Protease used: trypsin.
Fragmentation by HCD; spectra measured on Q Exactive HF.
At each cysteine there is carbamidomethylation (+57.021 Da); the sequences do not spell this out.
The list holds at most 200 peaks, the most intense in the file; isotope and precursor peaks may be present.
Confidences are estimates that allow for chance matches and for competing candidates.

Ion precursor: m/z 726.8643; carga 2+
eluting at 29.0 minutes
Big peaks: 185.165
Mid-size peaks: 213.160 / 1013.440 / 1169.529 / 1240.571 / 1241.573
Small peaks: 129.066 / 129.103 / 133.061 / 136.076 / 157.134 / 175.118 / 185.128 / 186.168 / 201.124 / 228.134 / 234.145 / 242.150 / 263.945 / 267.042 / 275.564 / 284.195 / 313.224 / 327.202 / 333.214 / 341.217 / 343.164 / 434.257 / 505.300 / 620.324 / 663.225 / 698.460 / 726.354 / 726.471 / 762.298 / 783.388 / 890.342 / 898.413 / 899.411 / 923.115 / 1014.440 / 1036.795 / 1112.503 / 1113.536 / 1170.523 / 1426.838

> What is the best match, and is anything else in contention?
VIAGVDDYDATVSK (prob. 0.99)

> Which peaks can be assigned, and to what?
234.15  y2
333.21  y3
434.26  y4
505.30  y5
620.32  y6
783.39  y7
898.41  y8
1013.44  y9
1112.50  y10
1169.53  y11
1240.57  y12
213.16  b2
284.20  b3
341.22  b4
129.10  y1-H2O
185.17  a2
313.22  a4
129.07  internal-AG
157.13  internal-IA-CO
185.13  internal-IA
201.12  internal-TV
228.13  internal-AGV
242.15  internal-IAG
136.08  Imm-Y
186.17  a2 M+1
899.41  y8 M+1
1014.44  y9 M+1
1170.52  y11 M+1
1241.57  y12 M+1

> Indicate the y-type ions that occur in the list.
y2, y3, y4, y5, y6, y7, y8, y9, y10, y11 and y12.

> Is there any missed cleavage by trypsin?
No missed sites.

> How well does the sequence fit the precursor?
Against the calculated m/z of 726.8645, the error is -0.2 ppm.